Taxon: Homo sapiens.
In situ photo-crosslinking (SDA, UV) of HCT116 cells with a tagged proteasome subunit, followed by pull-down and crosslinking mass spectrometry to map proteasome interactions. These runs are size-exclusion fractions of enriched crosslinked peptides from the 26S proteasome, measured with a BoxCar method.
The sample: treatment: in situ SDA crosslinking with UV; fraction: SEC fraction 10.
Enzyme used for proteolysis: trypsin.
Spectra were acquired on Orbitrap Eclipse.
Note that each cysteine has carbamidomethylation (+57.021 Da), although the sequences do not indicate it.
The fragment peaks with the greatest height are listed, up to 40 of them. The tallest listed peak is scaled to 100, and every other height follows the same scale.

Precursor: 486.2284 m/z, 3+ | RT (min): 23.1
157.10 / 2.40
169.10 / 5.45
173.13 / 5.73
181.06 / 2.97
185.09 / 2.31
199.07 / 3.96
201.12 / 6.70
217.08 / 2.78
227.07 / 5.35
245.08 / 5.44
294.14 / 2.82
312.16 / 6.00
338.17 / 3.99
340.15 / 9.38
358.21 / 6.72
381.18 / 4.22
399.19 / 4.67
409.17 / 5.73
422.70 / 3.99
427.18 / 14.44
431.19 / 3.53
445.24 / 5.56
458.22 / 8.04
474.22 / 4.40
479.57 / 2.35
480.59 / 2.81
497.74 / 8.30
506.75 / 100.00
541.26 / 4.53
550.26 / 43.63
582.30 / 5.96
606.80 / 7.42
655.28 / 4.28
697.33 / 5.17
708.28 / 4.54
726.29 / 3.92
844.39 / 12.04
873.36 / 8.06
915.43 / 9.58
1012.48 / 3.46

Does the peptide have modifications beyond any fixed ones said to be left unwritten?
No, none.

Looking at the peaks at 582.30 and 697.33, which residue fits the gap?
A residue mass of 115.03, that of aspartate (D), matches the observed gap of 115.03.

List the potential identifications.
  EDLSPAFDHSPNK 0.99

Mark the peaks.
157.10	int SP-CO
169.10	int PA
173.13	int LS-CO
185.09	int SP
201.12	int LS
217.08	a2
227.07	b2-H2O
245.08	b2
340.15	b3-H2O
358.21	y3
422.70	y7^2
427.18	b4-H2O
431.19	int PAFD
445.24	y4
458.22	y8^2
497.74	y9-H2O^2
506.75	y9^2
541.26	y10-H2O^2
550.26	y10^2
582.30	y5
606.80	y11^2
655.28	int PAFDHS
697.33	y6
844.39	y7
915.43	y8
1012.48	y9

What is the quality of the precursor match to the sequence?
That is an error of +0.2 ppm, since the calculated m/z is 486.2283.

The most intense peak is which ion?
Peak m/z 506.75 -> y9^2: the last 9 residues (PAFDHSPNK), charge 2+.

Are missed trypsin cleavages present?
There are none.